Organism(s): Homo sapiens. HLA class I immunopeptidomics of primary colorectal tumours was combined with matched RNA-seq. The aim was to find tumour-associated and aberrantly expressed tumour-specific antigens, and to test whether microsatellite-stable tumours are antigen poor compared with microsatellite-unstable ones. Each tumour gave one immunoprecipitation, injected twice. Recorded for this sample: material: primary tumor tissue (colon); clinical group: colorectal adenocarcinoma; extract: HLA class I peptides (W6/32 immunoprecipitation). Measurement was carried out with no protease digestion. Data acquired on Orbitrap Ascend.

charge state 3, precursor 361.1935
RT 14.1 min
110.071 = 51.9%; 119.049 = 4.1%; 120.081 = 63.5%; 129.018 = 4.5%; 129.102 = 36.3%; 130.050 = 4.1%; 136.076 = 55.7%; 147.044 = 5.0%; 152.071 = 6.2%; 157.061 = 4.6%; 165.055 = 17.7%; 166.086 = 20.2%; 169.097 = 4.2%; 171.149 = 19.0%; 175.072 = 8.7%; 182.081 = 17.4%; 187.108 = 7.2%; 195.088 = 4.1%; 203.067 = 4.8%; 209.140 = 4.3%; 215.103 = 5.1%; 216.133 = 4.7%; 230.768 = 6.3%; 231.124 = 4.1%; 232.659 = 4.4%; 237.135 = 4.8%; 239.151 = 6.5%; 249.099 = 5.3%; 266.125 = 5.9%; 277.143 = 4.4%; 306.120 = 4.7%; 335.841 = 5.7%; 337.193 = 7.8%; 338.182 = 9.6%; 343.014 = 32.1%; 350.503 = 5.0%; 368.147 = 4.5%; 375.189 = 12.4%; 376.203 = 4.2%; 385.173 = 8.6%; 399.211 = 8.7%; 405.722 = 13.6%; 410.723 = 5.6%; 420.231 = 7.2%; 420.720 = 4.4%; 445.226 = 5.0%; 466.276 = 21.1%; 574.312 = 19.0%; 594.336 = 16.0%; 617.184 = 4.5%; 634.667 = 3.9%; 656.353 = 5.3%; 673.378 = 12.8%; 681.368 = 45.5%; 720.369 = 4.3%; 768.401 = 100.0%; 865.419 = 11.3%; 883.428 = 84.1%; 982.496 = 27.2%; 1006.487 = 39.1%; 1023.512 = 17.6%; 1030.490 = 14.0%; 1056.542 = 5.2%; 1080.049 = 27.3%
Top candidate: VVDSSQKRY, high
Modifications: none | Calculated mass: 1080.5564 Da | Mass error: +2.1 ppm | Explained intensity: 44% | Backbone bonds with an ion: 8 of 8 | Residues the ladder does not order: none
Fragment annotation: 768.40 (y6), 883.43 (y7), 136.08 (imm. Y), 681.37 (y5), 982.50 (y8), 466.28 (y3), 171.15 (a2), 182.08 (y1), 594.34 (y4), 865.42 (y7-H2O), 338.18 (y2), 175.07 (internal SS), 187.11 (internal VD-CO), 215.10 (internal VD), 203.07 (internal DS), 157.06 (internal SS-H2O)